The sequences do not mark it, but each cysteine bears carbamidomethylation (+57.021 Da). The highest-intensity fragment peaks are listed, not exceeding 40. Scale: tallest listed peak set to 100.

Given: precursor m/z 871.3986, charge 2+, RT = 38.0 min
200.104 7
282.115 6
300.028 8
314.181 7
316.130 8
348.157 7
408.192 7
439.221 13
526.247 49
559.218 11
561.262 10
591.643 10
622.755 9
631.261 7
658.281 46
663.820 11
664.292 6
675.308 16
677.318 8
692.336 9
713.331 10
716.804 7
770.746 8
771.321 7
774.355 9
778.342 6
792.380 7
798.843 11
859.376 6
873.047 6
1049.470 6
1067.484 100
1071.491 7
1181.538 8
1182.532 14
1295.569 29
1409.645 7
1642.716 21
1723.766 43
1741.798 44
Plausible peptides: {"VSM[Oxidation]INNPSEDISYEK": "99%"}
Theoretical neutral mass: 1740.7876 Da
Share of listed intensity explained: 52%
Bonds covered: 7 of 14
Source protein: UDP-glucose ceramide glucosyltransferase-like 1 (UGGT1, A0AAA9TE87)
Location: 793-807
Protein's organism: Bos taurus
Residues whose order the peaks leave open: M3-I4, P7-I11, Y13-K15
Peak identities: 439.221 -> y3, 526.247 -> y4, 1067.484 -> y9, 1181.538 -> y10, 1295.569 -> y11, 778.342 -> y13²⁺, 1642.716 -> y14, 561.262 -> b5, 675.308 -> b6, 1049.470 -> y9-H2O, 316.130 -> b3-H2O, 658.281 -> b6-NH3, 348.157 -> SM[Oxidation]I internal

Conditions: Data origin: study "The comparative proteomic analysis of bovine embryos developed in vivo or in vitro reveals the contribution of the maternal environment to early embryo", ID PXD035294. Derived from Bos taurus. Recorded for this sample: material: pool of 4 embryos; time: 8-12 cell stage. Cleaved with trypsin. The spectra were recorded on timsTOF.